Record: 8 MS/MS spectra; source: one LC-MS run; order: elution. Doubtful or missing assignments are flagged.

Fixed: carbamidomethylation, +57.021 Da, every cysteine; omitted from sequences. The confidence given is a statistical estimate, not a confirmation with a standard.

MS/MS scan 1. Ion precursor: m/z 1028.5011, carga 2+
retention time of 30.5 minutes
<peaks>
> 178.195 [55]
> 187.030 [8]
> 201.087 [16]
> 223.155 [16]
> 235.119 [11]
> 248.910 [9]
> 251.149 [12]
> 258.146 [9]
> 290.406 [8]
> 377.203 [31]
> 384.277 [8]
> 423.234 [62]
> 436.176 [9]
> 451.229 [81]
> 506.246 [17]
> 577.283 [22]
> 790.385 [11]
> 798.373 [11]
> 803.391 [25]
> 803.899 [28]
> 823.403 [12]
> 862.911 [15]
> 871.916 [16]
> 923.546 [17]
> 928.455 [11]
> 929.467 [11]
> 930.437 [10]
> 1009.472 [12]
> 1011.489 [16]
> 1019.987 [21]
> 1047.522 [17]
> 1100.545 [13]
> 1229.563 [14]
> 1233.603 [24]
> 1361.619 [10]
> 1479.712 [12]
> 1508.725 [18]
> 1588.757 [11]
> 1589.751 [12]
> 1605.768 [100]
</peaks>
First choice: AEIHPFQGEKENVAETEK [0.99]
Modified residues: none
Formula: C89H138N24O32
Monoisotopic mass: 2054.9909 Da
Backbone bonds with an ion: 10 of 17
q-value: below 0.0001
Protein: Protein MGARP (MGARP, Q8TDB4)
Organism: Homo sapiens
Assignments:
201.087 b2
223.155 int(IH-CO)
235.119 int(HP)
251.149 int(IH)
258.146 y2-H2O
377.203 y3
423.234 a4
451.229 b4
506.246 y4
577.283 y5
790.385 y7
803.391 y14²⁺
803.899 y14²⁺+i
823.403 b7
862.911 y15-H2O²⁺
871.916 y15²⁺
928.455 y16²⁺
1009.472 b9
1019.987 prec-NH3²⁺
1047.522 y9
1233.603 y11
1479.712 b13
1508.725 y13
1588.757 y14-NH3
1589.751 y14-NH3+i
1605.768 y14

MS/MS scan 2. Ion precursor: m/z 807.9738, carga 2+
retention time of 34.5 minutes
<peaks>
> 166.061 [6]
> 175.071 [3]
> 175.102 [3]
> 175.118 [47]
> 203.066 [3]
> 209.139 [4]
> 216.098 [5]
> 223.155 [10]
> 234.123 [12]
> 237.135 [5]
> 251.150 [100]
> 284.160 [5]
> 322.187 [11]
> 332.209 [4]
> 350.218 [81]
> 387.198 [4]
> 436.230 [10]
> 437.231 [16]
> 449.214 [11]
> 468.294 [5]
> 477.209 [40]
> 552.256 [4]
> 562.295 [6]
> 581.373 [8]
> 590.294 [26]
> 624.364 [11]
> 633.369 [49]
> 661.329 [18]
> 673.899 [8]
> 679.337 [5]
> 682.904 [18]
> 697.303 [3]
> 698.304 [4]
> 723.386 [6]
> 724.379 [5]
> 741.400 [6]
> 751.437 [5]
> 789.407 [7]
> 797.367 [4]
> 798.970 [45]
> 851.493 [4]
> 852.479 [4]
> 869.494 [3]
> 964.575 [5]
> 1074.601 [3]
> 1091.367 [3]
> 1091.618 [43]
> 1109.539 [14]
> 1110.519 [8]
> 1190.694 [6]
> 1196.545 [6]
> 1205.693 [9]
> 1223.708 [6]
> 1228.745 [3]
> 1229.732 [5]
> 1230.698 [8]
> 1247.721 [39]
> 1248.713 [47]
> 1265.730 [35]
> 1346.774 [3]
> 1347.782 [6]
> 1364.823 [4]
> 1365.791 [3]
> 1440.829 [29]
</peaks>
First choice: LHVPSVIKPTRPDR [0.99]
Modified residues: none
Formula: C72H123N23O19
Monoisotopic mass: 1613.9366 Da
Backbone bonds with an ion: 8 of 13
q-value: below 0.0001
Protein: Electrogenic sodium bicarbonate cotransporter 4 (SLC4A5, Q9BY07)
Organism: Homo sapiens
Assignments:
175.118 y1
209.139 int(HV-CO)
223.155 a2
237.135 int(HV)
251.150 b2
284.160 int(VPS)
332.209 b3-H2O
350.218 b3
387.198 y3
624.364 y11-H2O²⁺
633.369 b6
673.899 y12-H2O²⁺
682.904 y12²⁺
723.386 y6-H2O
724.379 y6-NH3
741.400 y6
751.437 y13²⁺
798.970 prec-H2O²⁺
869.494 y7
964.575 y8-H2O
1228.745 b11
1247.721 y11-H2O
1248.713 y11-NH3
1265.730 y11
1347.782 y12-NH3
1440.829 b13

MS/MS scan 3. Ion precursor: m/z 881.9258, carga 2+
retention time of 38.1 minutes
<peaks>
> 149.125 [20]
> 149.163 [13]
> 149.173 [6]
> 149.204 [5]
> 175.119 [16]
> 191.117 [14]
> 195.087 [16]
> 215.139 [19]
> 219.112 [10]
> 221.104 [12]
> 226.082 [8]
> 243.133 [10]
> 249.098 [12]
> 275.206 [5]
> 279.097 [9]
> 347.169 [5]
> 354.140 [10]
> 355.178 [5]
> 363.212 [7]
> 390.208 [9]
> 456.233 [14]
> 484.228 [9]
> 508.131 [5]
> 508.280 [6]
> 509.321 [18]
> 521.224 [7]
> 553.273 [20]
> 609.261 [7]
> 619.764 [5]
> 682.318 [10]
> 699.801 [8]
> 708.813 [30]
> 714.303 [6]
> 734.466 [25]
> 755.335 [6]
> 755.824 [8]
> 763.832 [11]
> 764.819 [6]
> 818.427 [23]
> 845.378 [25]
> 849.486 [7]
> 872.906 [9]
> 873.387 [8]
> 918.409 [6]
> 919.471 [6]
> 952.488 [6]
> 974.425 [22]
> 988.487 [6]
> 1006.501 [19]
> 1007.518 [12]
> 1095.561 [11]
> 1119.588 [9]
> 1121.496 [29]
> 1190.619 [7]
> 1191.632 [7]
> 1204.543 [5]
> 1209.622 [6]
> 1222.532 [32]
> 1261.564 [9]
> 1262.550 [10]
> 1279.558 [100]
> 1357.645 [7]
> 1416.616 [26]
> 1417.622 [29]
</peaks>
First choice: EIYDFMDDPKPHKK [0.90]
Modified residues: none
Formula: C80H119N19O24S
Monoisotopic mass: 1761.8396 Da
Backbone bonds with an ion: 8 of 13
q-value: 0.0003
Protein: Phosphatidylserine synthase 2 (PTDSS2, Q9BVG9)
Organism: Homo sapiens
Assignments:
215.139 a2
243.133 b2
275.206 y2
509.321 y4
521.224 b4
734.466 y6
849.486 y7
872.906 prec-H2O²⁺
1095.561 y9
1357.645 y11
Probable second peptide in the scan: FAQHGTFEYEYSQR (2+, m/z 881.89): y1 175.119, b2 219.112, b3 347.169, y3 390.208, b4 484.228, y4 553.273, y5 682.318, y6 845.378, b8 918.409, y7 974.425, y9 1222.532, y10 1279.558, y11 1416.616

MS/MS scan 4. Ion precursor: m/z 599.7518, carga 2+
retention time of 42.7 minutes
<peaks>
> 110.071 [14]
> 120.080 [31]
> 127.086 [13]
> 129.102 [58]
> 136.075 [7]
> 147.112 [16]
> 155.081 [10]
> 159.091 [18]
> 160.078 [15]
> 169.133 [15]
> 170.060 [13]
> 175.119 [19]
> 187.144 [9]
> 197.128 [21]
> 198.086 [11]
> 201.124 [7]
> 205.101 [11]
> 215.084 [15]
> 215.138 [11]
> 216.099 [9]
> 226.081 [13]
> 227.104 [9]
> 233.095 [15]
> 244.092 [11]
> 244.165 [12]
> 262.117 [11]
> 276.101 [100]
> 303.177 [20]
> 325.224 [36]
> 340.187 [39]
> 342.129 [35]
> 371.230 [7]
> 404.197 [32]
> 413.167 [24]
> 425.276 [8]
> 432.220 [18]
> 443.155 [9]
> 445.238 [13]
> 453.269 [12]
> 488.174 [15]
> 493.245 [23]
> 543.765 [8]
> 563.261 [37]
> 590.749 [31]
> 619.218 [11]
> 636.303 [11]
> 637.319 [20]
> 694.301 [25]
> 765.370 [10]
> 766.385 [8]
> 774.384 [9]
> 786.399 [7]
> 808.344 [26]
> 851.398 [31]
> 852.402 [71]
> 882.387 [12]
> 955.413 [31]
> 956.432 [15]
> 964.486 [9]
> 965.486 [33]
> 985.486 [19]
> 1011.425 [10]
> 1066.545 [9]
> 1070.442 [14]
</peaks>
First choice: QDFNMMEQR [0.99]
Modified residues: none
Formula: C48H75N15O17S2
Monoisotopic mass: 1197.4907 Da
Backbone bonds with an ion: 8 of 8
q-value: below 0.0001
Protein: Gamma-adducin (ADD3, Q9UEY8)
Organism: Homo sapiens
Assignments:
120.080 immonium F
175.119 y1
216.099 a2
226.081 b2-H2O
244.092 b2
303.177 y2
432.220 y3
488.174 b4-NH3
563.261 y4
590.749 prec-H2O²⁺
619.218 b5-NH3
694.301 y5
808.344 y6
955.413 y7
1070.442 y8

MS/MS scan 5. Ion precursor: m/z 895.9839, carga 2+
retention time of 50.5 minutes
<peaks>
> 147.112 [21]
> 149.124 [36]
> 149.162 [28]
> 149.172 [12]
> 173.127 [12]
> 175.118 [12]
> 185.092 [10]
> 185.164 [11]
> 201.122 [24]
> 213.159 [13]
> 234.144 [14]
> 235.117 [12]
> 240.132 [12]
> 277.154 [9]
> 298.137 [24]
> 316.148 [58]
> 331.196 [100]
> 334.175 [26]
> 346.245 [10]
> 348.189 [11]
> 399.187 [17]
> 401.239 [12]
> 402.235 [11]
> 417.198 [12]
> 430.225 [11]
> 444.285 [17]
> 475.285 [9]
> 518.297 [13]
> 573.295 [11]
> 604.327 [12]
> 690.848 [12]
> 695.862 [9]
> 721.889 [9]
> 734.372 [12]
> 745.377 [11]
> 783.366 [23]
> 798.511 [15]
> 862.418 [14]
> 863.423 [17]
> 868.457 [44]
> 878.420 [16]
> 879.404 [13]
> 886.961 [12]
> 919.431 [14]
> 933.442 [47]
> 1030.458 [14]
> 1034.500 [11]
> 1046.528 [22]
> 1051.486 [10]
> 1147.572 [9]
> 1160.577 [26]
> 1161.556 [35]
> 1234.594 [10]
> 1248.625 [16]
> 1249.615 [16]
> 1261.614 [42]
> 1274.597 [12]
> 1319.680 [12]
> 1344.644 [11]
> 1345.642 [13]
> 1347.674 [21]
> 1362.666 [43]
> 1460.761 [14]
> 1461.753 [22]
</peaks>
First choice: LVTPHGESEQIGVIPSK [0.99]
Modified residues: none
Formula: C79H131N21O26
Monoisotopic mass: 1789.9574 Da
Backbone bonds with an ion: 8 of 16
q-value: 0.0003
Protein: Disks large homolog 3 (DLG3, Q92796)
Organism: Homo sapiens
Assignments:
147.112 y1
185.164 a2
213.159 b2
234.144 y2
331.196 y3
444.285 y4
690.848 y13²⁺
721.889 b14-H2O²⁺
734.372 b7
886.961 prec-H2O²⁺
1248.625 b12
1319.680 a13
1347.674 b13
1362.666 y13-H2O
1460.761 b14
1461.753 b14+i
Probable second peptide in the scan: ISDLTTNLAEEEEKAK (2+, m/z 895.95): b2 201.122, b3 316.148, y3 346.245, y4 475.285, y5 604.327, y8 933.442, y9 1046.528, y10 1160.577, y11 1261.614

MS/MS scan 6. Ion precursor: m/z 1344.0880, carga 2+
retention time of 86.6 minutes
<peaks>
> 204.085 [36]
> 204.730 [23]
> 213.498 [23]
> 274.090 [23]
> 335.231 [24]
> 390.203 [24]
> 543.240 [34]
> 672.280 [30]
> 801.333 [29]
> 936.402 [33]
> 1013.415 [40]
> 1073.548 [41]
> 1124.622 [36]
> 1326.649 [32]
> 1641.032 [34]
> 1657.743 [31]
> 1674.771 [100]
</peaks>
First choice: SPTEQEEPDPANLEVDHDFFQDK [0.60] / another sequence or form [0.40]
Assignments:
390.203 y3
543.240 b5
672.280 b6
801.333 b7
936.402 b17-NH3²⁺
1013.415 b9
1657.743 y14-NH3
1674.771 y14

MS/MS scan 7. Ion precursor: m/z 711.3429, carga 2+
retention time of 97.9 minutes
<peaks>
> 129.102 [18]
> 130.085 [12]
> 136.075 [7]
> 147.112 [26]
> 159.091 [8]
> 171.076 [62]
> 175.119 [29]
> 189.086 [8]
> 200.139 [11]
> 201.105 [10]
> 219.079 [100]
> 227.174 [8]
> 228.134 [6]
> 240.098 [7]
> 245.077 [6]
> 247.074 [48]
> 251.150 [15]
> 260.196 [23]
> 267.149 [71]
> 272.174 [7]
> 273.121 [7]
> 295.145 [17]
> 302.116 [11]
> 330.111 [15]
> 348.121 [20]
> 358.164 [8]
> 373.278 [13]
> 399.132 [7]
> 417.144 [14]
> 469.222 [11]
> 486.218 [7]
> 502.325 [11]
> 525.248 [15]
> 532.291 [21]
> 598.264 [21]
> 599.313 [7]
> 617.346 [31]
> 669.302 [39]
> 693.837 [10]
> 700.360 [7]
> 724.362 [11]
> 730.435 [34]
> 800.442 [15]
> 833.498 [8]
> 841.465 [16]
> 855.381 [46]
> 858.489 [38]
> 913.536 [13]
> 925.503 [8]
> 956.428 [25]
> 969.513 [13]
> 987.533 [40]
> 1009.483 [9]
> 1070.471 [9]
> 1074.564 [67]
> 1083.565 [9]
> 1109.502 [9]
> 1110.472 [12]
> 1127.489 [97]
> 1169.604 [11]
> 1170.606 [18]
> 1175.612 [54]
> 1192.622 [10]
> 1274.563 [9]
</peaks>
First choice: DMTSEQLDEILK [0.99]
Modified residues: none
Formula: C59H100N14O24S
Monoisotopic mass: 1420.6756 Da
Backbone bonds with an ion: 10 of 11
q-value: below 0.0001
Protein: Sodium/potassium-transporting ATPase subunit alpha-2 (ATP1A2, P50993)
Organism: Homo sapiens
Assignments:
129.102 y1-H2O
130.085 y1-NH3
147.112 y1
171.076 int(TS-H2O)
189.086 int(TS)
219.079 a2
227.174 int(IL)
245.077 int(DE)
247.074 b2
260.196 y2
330.111 b3-H2O
348.121 b3
373.278 y3
417.144 b4-H2O
486.218 int(EQLD)
502.325 y4
617.346 y5
730.435 y6
841.465 y7-NH3
858.489 y7
969.513 y8-H2O
987.533 y8
1074.564 y9
1175.612 y10

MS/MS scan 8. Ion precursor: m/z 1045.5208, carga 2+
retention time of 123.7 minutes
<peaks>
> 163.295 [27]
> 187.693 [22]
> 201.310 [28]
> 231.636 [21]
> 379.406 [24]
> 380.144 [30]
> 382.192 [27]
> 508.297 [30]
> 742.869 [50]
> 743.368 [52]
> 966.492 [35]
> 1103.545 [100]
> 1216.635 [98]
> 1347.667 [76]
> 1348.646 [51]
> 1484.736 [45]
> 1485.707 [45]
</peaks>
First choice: ESYILHMIHLSEELGYR [0.90]
Modified residues: none
Formula: C94H144N24O28S
Monoisotopic mass: 2089.0303 Da
Backbone bonds with an ion: 7 of 16
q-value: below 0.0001
Protein: Phospholipase ABHD3 (ABHD3, Q8WU67)
Organism: Homo sapiens
Assignments:
380.144 b3
382.192 int(LHM)
508.297 y4
742.869 y12²⁺
743.368 b6
966.492 y8
1103.545 y9
1216.635 y10
1347.667 y11
1484.736 y12

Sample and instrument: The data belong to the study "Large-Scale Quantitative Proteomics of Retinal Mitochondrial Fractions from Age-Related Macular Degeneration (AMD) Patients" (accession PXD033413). Sample origin: Homo sapiens. Sample details: material: retinal pigment epithelium, organelle-enriched fraction; clinical group: early AMD (Minnesota Grading System stage 2). Peptides were produced with trypsin as the protease. Mass spectrometer: Orbitrap Fusion Lumos.